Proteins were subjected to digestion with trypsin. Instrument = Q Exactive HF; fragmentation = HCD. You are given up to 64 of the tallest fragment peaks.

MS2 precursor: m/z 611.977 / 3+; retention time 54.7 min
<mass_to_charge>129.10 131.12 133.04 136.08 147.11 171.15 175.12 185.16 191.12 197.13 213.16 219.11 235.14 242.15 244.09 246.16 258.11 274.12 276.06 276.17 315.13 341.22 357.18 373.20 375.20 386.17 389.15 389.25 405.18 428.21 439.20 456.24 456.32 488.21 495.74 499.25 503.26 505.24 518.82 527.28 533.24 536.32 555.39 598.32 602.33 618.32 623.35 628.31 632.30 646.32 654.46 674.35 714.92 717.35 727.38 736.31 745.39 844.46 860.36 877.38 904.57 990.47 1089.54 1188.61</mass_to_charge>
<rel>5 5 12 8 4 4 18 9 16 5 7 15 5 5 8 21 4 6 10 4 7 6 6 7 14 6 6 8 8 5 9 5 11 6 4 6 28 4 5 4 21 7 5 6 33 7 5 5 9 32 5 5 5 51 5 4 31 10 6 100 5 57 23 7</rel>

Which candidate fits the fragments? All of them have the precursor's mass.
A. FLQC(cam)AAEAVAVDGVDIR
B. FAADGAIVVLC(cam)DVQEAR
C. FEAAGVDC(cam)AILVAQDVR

Answer: B

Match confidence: high
Labelled peaks: [(175.12, "y1"), (246.16, "y2"), (375.20, "y3"), (503.26, "y4"), (602.33, "y5"), (717.35, "y6"), (877.38, "y7"), (439.20, "y7^2"), (990.47, "y8"), (495.74, "y8^2"), (1089.54, "y9"), (1188.61, "y10"), (219.11, "b2"), (405.18, "b4"), (533.24, "b6"), (646.32, "b7"), (745.39, "b8"), (844.46, "b9"), (860.36, "y7-17"), (628.31, "b7-18"), (727.38, "b8-18"), (191.12, "a2"), (505.24, "a6"), (618.32, "a7"), (185.16, "internal IV-28"), (213.16, "internal IV"), (242.15, "internal GAI"), (244.09, "internal ADG"), (258.11, "internal QE"), (274.12, "internal LC(cam)"), (276.06, "internal C(cam)D"), (315.13, "internal AADG"), (341.22, "internal GAIV"), (357.18, "internal VQE"), (389.15, "internal LC(cam)D"), (428.21, "internal VQEA"), (488.21, "internal VLC(cam)D"), (133.04, "imm. C(cam)")]